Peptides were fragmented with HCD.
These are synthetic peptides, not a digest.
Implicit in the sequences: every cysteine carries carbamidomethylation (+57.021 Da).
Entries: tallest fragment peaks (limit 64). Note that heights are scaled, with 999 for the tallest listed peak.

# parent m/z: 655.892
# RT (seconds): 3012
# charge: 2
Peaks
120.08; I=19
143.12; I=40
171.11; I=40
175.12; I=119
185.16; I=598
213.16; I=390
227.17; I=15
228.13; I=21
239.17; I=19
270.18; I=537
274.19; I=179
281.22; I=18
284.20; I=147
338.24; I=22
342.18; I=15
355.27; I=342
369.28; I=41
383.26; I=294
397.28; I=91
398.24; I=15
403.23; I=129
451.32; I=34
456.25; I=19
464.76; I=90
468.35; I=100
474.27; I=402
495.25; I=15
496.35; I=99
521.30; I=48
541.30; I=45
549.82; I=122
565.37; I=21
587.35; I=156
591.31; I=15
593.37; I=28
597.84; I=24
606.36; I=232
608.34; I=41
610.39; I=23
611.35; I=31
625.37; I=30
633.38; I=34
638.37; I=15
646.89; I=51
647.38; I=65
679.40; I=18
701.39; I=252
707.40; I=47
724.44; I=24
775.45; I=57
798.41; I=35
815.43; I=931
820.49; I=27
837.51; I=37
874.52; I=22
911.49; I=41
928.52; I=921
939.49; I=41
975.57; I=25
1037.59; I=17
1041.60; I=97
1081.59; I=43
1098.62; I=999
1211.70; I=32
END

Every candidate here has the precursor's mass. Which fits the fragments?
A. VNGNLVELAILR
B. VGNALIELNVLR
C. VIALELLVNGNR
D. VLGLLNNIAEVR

Option: D; peptide: VLGLLNNIAEVR. b and y ions matched to peaks: 3 for A, 4 for B, 8 for C and 23 for D.

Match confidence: almost certain, 99%
Assigned peaks:
| m/z | ion |
|---|---|
| 143.12 | LG-CO internal |
| 171.11 | LG internal |
| 175.12 | y1 |
| 185.16 | a2 |
| 213.16 | b2 |
| 227.17 | LL internal |
| 228.13 | LN internal |
| 270.18 | b3 |
| 274.19 | y2 |
| 284.20 | LGL internal |
| 342.18 | LNN internal |
| 355.27 | a4 |
| 383.26 | b4 |
| 397.28 | LGLL internal |
| 398.24 | GLLN internal |
| 403.23 | y3 |
| 456.25 | y4-H2O |
| 464.76 | y8^2 |
| 468.35 | a5 |
| 474.27 | y4 |
| 496.35 | b5 |
| 521.30 | y9^2 |
| 541.30 | y10-NH3^2 |
| 549.82 | y10^2 |
| 587.35 | y5 |
| 593.37 | b6-NH3 |
| 597.84 | y11-NH3^2 |
| 606.36 | y11^2 |
| 610.39 | b6 |
| 646.89 | p-H2O^2 |
| 647.38 | p-NH3^2 |
| 701.39 | y6 |
| 707.40 | b7-NH3 |
| 724.44 | b7 |
| 798.41 | y7-NH3 |
| 815.43 | y7 |
| 820.49 | b8-NH3 |
| 837.51 | b8 |
| 911.49 | y8-NH3 |
| 928.52 | y8 |
| 1037.59 | b10 |
| 1041.60 | y9 |
| 1081.59 | y10-NH3 |
| 1098.62 | y10 |
| 1211.70 | y11 |